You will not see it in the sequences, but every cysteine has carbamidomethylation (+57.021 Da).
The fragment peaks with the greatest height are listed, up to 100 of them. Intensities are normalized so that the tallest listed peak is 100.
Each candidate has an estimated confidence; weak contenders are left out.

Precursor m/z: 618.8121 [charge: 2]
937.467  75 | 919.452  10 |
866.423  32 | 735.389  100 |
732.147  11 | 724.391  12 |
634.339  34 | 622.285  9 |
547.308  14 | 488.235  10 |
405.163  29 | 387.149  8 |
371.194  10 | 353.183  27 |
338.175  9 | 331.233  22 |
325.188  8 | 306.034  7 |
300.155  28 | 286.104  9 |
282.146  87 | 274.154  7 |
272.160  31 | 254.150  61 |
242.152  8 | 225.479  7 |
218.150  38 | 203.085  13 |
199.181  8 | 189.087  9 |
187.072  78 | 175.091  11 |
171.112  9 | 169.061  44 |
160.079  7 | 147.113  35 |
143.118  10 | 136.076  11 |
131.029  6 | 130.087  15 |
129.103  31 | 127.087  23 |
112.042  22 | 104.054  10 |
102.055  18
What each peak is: 735.389 -> y7, 282.146 -> b3-H2O, 187.072 -> b2, 937.467 -> y9, 169.061 -> b2-H2O, 218.150 -> y2, 147.113 -> y1, 634.339 -> y6, 866.423 -> y8, 129.103 -> y1-H2O, 272.160 -> a3, 405.163 -> int(TSSE), 300.155 -> b3, 353.183 -> b4-H2O, 331.233 -> y3, 102.055 -> a1, 130.087 -> y1-NH3, 547.308 -> y5, 203.085 -> int(AM), 175.091 -> int(AM-CO), 104.054 -> immonium M, 919.452 -> y9-H2O, 143.118 -> int(GI-CO), 371.194 -> b4, 171.112 -> int(GI), 189.087 -> int(TS), 242.152 -> int(GIA)
Interpretation: EGIAMTSSEIAK
How sure: almost certain, 99%
Close rivals: none close
Molecular formula: C51H89N13O20S | Monoisotopic mass: 1235.6068 Da | Bond coverage: 9 of 11 | Source protein: Ion-translocating oxidoreductase complex subunit D (nqrB, S5ZM51) | Protein positions: 181-192 | Residues whose order the peaks leave open: E1-G2, S8-E9

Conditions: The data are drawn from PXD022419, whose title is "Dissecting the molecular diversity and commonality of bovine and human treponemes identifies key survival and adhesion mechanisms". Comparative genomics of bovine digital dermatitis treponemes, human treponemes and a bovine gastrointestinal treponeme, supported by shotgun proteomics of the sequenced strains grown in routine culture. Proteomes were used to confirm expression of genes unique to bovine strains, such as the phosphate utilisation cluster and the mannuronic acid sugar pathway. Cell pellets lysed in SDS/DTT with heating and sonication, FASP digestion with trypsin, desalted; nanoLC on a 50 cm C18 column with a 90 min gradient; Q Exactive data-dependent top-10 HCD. Experimental condition: organism: Treponema pedis; material: cell pellet. The sample was digested using trypsin. The experiment used Q Exactive as its mass spectrometer.